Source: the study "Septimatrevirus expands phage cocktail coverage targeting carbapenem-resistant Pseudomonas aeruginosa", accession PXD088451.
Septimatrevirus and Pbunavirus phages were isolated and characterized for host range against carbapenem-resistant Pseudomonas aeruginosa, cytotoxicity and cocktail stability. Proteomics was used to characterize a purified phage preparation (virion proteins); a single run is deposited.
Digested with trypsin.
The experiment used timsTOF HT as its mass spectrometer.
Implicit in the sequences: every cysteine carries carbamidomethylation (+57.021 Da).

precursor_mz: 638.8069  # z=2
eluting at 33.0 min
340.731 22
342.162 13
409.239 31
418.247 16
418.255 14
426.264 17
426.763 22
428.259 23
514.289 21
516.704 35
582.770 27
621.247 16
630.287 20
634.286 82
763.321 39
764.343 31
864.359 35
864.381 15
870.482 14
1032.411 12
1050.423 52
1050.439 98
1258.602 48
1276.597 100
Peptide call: LLADTEGSGEER
Posterior probability: 90%
Monoisotopic mass: 1275.5943 Da | Precursor error: +3.9 ppm | Share of listed intensity explained: 38% | Cleavages seen: 4 of 11 | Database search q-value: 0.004 | Residues whose order the peaks leave open: A3-D4, G7-R12
Fragment matches: 1050.439: y10, 634.286: y6, 763.321: y7, 864.359: y8, 514.289: b5, 630.287: parent-17^2+, 1032.411: y10-18